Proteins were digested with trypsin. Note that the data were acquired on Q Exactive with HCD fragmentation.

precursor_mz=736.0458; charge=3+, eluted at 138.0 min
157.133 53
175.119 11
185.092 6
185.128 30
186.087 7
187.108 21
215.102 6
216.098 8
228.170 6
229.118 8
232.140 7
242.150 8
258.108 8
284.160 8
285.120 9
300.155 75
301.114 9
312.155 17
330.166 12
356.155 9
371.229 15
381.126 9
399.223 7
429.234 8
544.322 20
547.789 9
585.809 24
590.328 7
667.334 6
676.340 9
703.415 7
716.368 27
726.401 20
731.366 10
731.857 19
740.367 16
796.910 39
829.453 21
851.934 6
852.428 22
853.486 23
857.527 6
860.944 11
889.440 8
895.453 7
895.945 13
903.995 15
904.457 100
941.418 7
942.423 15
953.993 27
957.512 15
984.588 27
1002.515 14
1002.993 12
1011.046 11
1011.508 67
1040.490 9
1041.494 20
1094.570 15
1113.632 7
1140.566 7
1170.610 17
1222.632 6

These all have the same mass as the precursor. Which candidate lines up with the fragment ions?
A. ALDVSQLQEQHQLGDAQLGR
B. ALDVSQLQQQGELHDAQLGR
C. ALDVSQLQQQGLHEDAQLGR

A (ALDVSQLQEQHQLGDAQLGR). For the b and y ions, the match counts are 19 for A, 13 for B and 13 for C.

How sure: high
Interpreted peaks: 157.13 [a2] | 175.12 [y1] | 185.13 [b2] | 187.11 [int VS] | 215.10 [int DV] | 216.10 [int SQ] | 229.12 [int LD] | 232.14 [y2] | 242.15 [int QL] | 258.11 [int QE] | 300.16 [b3] | 371.23 [a4] | 399.22 [b4] | 544.32 [y5] | 547.79 [y10 2+] | 667.33 [y12-H2O 2+] | 676.34 [y12 2+] | 716.37 [y7] | 731.37 [y13-H2O 2+] | 731.86 [y13-NH3 2+] | 740.37 [y13 2+] | 796.91 [y14 2+] | 829.45 [y8] | 851.93 [y15-H2O 2+] | 852.43 [y15-NH3 2+] | 860.94 [y15 2+] | 895.45 [y16-H2O 2+] | 895.95 [y16-NH3 2+] | 904.46 [y16 2+] | 953.99 [y17 2+] | 957.51 [y9] | 1002.99 [y18-NH3 2+] | 1011.51 [y18 2+] | 1094.57 [y10] | 1222.63 [y11]